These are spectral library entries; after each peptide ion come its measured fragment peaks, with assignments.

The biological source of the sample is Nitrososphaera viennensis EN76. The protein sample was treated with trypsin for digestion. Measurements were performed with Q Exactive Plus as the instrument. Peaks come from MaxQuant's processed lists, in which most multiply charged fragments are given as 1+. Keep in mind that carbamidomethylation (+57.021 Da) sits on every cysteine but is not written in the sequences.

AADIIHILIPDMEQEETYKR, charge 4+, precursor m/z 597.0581
171.076 | 2
175.119 | 17 [y1]
185.092 | 9 [int. PD-CO]
199.180 | 8 [int. II-CO]
201.123 | 5 [int. DI-CO]
213.087 | 29 [int. PD]
219.080 | 6
223.156 | 6 [int. IH-CO]
227.175 | 7 [int. II]
229.118 | 2 [int. DI]
233.095 | 2 [int. ME-CO]
240.097 | 3 [b3-H2O]
251.150 | 13 [int. IH]
258.108 | 16 [b3]
261.090 | 2 [int. ME]
303.216 | 6 [y2]
343.198 | 5 [a4]
344.128 | 10 [int. PDM]
346.223 | 4
354.239 | 2
357.066 | 5
359.065 | 3
364.234 | 13 [int. IIH]
371.192 | 3 [b4]
445.174 | 2
451.266 | 2
466.275 | 6 [y3]
468.234 | 3 [y7-H2O 2+]
468.726 | 6 [y7-NH3 2+]
473.171 | 10 [int. PDME]
477.317 | 11 [int. IIHI]
479.261 | 17 [int. DIIH]
524.242 | 2
550.299 | 5 [y4-NH3]
567.325 | 17 [y4]
580.406 | 10
590.400 | 6
592.344 | 21
601.230 | 5 [int. PDMEQ]
621.335 | 21 [b6]
634.653 | 4 [y15 3+]
663.382 | 6
696.370 | 25 [y5]
705.315 | 4
705.429 | 26
734.419 | 31 [b7]
769.862 | 2 [y12 2+]
776.464 | 10
807.404 | 2 [y6-H2O]
818.513 | 21
825.410 | 40 [y6]
847.503 | 31 [b8]
889.552 | 8
935.455 | 2 [y7-H2O]
936.447 | 9 [y7-NH3]
953.472 | 27 [y7]
960.588 | 6 [b9]
1030.597 | 5
1064.502 | 13 [y8-H2O]
1082.509 | 21 [y8]
1213.552 | 21 [y9]
1328.581 | 24 [y10]
1407.615 | 5 [y11-H2O]
1425.633 | 100 [y11]
ID confidence: high

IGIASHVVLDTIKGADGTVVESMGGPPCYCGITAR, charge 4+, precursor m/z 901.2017
298.141 | 4
344.200 | 10
347.204 | 9 [y3]
415.230 | 1
517.309 | 5 [y5]
579.327 | 2 [b6]
611.314 | 1
629.323 | 6
677.339 | 8 [y6]
678.388 | 7 [b7]
777.459 | 9 [b8]
836.440 | 2
840.404 | 9 [y7]
866.928 | 2
890.541 | 3 [b9]
916.516 | 2
1000.435 | 2 [y8]
1005.573 | 4 [b10]
1039.081 | 3
1073.093 | 1 [b22-H2O 2+]
1073.579 | 2 [b22-NH3 2+]
1097.486 | 39 [y9]
1106.618 | 2 [b11]
1180.596 | 1
1194.540 | 100 [y10]
1201.692 | 10 [b12-H2O]
1219.697 | 2 [b12]
1220.711 | 3
1251.558 | 14 [y11]
1308.583 | 34 [y12]
1440.606 | 1
1526.658 | 2 [y14]
1730.943 | 7 [b18-H2O]
1732.852 | 8
1748.958 | 6 [b18]
1830.016 | 6 [b19-H2O]
1848.016 | 16 [b19]
2246.102 | 4
ID confidence: high